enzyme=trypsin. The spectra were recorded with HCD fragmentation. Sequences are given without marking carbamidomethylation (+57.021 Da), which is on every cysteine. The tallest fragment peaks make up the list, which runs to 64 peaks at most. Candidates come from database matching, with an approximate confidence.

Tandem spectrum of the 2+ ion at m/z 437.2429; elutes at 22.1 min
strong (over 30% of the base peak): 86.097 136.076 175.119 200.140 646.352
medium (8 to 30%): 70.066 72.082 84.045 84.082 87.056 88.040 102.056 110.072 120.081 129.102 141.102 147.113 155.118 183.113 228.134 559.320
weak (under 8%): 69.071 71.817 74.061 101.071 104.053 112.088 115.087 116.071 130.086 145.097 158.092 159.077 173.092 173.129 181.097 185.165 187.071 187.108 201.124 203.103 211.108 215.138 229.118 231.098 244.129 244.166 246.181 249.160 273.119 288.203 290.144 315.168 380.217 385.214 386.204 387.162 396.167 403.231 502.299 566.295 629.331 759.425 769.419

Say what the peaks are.
y1+ +R at 175.119 | y2+ +D at 290.144 | y3+ +I at 403.231 | y4+ +V at 502.299 | y5+ +G at 559.320 | y6+ +S at 646.352 | b2+ +NI at 228.134 | b3+ +S at 315.168 | y1-NH3+ at 158.092 | y2-NH3+ at 273.119 | y3-NH3+ at 386.204 | y6-NH3+ at 629.331 | b2-NH3+ at 211.108 | a1+ at 87.056 | a2+ at 200.140 | int. IS-CO at 173.129 | int. IS-H2O at 183.113 | int. IS at 201.124 | int. ID at 229.118 | int. SGV at 244.129 | imm. V at 72.082 | imm. L/I at 86.097 | imm. D at 88.040 | imm. R-NH3 at 112.088

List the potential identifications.
1. NISGVIDR, probability 0.99

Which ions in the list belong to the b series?
b2 and b3.

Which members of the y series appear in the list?
y1, y2, y3, y4, y5 and y6.

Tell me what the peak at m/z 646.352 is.
At m/z 646.352: y6+, corresponding to the last 6 residues (SGVIDR), charge 1+.

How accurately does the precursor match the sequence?
The computed m/z is 437.2431; the error is therefore -0.4 ppm.